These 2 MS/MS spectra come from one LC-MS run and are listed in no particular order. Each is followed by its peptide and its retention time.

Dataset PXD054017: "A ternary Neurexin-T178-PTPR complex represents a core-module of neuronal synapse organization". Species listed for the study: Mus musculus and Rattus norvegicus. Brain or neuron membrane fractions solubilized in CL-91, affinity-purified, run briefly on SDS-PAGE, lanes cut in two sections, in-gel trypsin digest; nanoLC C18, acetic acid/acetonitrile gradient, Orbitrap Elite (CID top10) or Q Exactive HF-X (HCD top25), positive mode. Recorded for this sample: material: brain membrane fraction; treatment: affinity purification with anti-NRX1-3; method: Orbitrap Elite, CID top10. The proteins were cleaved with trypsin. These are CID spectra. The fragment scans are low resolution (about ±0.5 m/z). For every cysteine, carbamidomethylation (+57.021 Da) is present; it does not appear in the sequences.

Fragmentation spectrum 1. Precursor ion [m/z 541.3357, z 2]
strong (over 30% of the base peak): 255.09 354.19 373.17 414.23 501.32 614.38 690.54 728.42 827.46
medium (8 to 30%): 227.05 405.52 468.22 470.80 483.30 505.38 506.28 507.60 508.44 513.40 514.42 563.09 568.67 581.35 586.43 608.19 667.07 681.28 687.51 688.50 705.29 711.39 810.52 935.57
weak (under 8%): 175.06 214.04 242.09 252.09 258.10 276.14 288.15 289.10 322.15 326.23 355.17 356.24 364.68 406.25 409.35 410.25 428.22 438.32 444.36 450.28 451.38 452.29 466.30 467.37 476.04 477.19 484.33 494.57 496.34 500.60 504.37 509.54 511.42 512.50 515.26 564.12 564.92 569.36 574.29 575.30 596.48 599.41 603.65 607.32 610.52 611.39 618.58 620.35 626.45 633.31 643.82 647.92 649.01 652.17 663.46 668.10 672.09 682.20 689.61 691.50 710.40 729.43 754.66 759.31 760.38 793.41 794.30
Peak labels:
276.14 → y2
373.17 → y3
501.32 → y4
614.38 → y5
728.42 → y6
827.46 → y7
414.23 → y7^2
470.80 → y8^2
255.09 → b2
354.19 → b3
468.22 → b4
581.35 → b5
935.57 → b8
258.10 → y2-H2O
483.30 → y4-H2O
710.40 → y6-H2O
711.39 → y6-NH3
810.52 → y7-NH3
450.28 → b4-H2O
227.05 → a2
326.23 → a3
729.43 → y6 iso1
First choice: [+27.9949]-LIVNLKPEK
Certainty: 85%
Other contenders: something unlisted [15%]
RT (min): 53.9

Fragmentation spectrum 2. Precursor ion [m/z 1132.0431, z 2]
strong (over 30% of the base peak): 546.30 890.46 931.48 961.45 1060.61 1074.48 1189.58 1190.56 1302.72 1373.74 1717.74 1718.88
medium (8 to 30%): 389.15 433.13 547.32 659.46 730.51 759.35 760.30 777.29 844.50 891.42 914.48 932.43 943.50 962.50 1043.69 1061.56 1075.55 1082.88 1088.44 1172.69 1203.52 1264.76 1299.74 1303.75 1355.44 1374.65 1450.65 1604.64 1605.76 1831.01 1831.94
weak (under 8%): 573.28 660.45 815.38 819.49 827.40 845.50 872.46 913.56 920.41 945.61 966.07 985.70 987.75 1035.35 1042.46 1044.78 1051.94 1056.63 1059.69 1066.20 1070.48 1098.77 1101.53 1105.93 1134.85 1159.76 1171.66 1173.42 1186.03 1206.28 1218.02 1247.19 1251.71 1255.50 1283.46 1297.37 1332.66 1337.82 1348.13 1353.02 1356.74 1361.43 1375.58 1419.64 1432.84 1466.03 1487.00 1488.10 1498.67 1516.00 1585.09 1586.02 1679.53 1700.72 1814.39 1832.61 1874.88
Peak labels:
433.13 → y4
546.30 → y5
659.46 → y6
730.51 → y7
844.50 → y8
931.48 → y9
1060.61 → y10
1189.58 → y11
1302.72 → y12
1373.74 → y13
1874.88 → y18
389.15 → b3
777.29 → b7
890.46 → b8
961.45 → b9
1074.48 → b10
1203.52 → b11
1332.66 → b12
1419.64 → b13
1604.64 → b15
1717.74 → b16
1831.01 → b17
827.40 → y8-NH3
913.56 → y9-H2O
914.48 → y9-NH3
1042.46 → y10-H2O
1171.66 → y11-H2O
1356.74 → y13-NH3
759.35 → b7-H2O
872.46 → b8-H2O
943.50 → b9-H2O
1056.63 → b10-H2O
1700.72 → b16-NH3
660.45 → y6 iso1
845.50 → y8 iso1
891.42 → b8 iso1
932.43 → y9 iso1
962.50 → b9 iso1
1061.56 → y10 iso1
1075.55 → b10 iso1
1190.56 → y11 iso1
1303.75 → y12 iso1
1374.65 → y13 iso1
1605.76 → b15 iso1
1718.88 → b16 iso1
1831.94 → b17 iso1
First choice: [+27.9949]-FNVGTDDIAIEESNAIINDGK
Certainty: 85%
Other contenders: something unlisted [15%]
RT (min): 75.2